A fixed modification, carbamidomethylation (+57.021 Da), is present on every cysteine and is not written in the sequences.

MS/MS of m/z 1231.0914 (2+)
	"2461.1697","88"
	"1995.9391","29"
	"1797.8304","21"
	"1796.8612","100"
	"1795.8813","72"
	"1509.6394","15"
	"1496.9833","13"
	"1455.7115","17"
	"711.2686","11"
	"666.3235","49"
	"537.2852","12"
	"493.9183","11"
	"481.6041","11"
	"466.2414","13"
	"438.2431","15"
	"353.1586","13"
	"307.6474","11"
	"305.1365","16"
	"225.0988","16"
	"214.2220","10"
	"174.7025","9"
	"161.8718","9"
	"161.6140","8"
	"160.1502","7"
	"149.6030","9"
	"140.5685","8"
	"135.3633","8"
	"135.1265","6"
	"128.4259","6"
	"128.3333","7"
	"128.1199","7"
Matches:
* HSQIAEPQDNEQNYTFASLLR (prob. 0.90)
Mods: none
Calculated monoisotopic mass: 2460.1670 Da
Mass error: +0.5 ppm
Share of listed intensity explained: 49%
Cleavages seen: 6 of 20
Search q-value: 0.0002
Protein: 28S ribosomal protein S28, mitochondrial (LOC113502205, A0A7E5WH30)
Residues: 71-91
Species: Trichoplusia ni
Residues the ladder does not order: H1-S2, P7-D9, N10-R21
Fragment ions: 225.0988 [b2] | 353.1586 [b3] | 466.2414 [b4] | 537.2852 [b5] | 666.3235 [b6] | 1455.7115 [y12] | 1795.8813 [y15] | 1995.9391 [y17] | 2461.1697 [parent]

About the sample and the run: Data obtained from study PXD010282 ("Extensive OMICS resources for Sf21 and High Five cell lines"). The study covers Spodoptera frugiperda and Trichoplusia ni. Recorded for this sample: strain: High Five; material: cells; extract: tryptic peptides, high pH reversed-phase prefractionated; method: MaxQuant Andromeda peak list, HCD FTMS. Proteins were digested with trypsin. Processing: isotope clusters collapsed and converted to charge 1; other peaks left as measured.